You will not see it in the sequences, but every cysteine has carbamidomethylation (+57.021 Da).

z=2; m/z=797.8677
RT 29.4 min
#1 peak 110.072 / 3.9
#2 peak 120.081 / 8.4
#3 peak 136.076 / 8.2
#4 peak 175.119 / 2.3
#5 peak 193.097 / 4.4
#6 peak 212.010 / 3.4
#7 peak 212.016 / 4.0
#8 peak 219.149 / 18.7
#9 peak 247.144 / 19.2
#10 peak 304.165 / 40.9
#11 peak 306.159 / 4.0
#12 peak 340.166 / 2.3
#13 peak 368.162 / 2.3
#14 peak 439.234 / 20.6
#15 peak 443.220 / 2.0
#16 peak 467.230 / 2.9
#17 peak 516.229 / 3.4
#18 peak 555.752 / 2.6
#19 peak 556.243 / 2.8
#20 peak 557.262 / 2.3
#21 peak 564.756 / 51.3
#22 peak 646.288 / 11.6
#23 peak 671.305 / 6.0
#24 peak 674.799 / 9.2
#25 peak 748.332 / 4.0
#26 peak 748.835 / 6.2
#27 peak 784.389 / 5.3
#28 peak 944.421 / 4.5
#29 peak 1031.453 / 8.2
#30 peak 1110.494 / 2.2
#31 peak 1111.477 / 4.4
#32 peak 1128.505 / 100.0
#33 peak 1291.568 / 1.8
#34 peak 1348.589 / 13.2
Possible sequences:
1. VFGYPSCLNNHMR (almost certain)
PTMs: only the fixed ones; Formula: C69H103N21O19S2; Intensity explained: 96%; Bonds covered: 12 of 12; Protein's organism: Homo sapiens
Fragment assignments: 110.072 is imm(H) | 120.081 is imm(F) | 136.076 is imm(Y) | 175.119 is y1 | 219.149 is a2 | 247.144 is b2 | 304.165 is b3 | 306.159 is y2 | 368.162 is internal FGY | 439.234 is a4 | 443.220 is y3 | 467.230 is b4 | 516.229 is y8^2 | 555.752 is y9-18^2 | 556.243 is y9-17^2 | 557.262 is y4 | 564.756 is y9^2 | 646.288 is y10^2 | 671.305 is y5 | 674.799 is y11^2 | 748.332 is y12^2 | 748.835 is y12^2 M+1 | 784.389 is y6 | 944.421 is y7 | 1031.453 is y8 | 1110.494 is y9-18 | 1111.477 is y9-17 | 1128.505 is y9 | 1291.568 is y10 | 1348.589 is y11

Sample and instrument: The sample analysed here came from Homo sapiens. Experimental condition: strain: U2OS; material: cells; method: Q Exactive HF; fraction: F6. Enzymatic digestion was performed using trypsin. The spectra were recorded with HCD fragmentation.